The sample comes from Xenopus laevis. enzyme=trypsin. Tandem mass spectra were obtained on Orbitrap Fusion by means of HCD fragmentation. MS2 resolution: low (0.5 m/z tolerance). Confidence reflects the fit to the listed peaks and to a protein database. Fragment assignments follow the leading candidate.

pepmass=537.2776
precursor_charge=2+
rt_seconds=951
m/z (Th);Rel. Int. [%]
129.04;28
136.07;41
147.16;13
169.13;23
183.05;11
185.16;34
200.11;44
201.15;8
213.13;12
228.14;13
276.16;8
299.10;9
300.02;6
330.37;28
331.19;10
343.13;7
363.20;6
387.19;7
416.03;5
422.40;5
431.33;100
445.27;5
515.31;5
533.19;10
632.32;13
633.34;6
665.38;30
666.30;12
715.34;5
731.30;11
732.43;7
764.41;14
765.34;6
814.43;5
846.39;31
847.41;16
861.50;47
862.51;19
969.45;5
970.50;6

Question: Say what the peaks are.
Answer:
147.16	y1
276.16	y2
533.19	y4
632.32	y5
731.30	y6
846.39	y7
228.14	b2
343.13	b3
129.04	y1-H2O
387.19	y3-NH3
515.31	y4-H2O
200.11	a2
633.34	y5 M+1
847.41	y7 M+1

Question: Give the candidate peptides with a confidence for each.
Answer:
- NLDVVEQEK	99%

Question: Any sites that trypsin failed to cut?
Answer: None.